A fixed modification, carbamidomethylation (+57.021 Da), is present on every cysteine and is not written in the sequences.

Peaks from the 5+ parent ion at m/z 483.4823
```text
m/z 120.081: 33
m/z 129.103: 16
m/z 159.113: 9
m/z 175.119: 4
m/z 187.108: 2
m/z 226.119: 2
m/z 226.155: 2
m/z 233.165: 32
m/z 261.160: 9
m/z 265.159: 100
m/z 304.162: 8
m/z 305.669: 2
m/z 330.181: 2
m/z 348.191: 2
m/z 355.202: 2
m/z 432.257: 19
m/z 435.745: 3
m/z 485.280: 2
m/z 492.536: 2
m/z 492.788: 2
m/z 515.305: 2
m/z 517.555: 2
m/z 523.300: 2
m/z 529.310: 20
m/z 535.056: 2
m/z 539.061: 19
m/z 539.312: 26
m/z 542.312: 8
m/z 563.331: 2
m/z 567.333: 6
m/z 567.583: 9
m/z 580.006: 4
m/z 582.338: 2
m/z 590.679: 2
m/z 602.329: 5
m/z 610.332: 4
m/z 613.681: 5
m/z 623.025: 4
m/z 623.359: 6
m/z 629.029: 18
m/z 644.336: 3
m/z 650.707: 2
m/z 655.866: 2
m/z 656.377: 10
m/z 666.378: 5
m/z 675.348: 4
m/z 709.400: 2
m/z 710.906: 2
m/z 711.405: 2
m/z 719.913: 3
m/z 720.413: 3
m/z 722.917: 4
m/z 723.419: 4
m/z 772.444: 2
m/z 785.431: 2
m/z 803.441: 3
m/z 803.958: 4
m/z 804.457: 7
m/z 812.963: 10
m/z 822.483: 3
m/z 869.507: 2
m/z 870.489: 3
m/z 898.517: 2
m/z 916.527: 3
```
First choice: FLSVKASHVLKGFLNKDPKER
ID confidence: 99%
Not ruled out: n/a
Theoretical neutral mass: 2412.3641 Da | Protein's organism: Homo sapiens
Annotated peaks:
265.159	y(4)++
120.081	imm. F
233.165	a(2)+
529.310	y(4)+
432.257	y(3)+
629.029	b(17)+++
656.377	y(17)+++
812.963	b(15)-NH3++
261.160	b(2)+
159.113	int(SV-CO)
304.162	y(2)+
613.681	y(16)+++
666.378	y(11)++
602.329	y(10)++
175.119	y(1)+
723.419	y(12)++ isotope
722.917	y(12)++
644.336	y(5)+
435.745	b(8)++
870.489	b(8)+
187.108	int(SV)
485.280	b(9)++
348.191	b(3)+
330.181	b(3)-H2O+
515.305	y(13)+++
226.155	int(PK)

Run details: Derived from Homo sapiens. Cleaved with trypsin. Fragment ions were generated by HCD.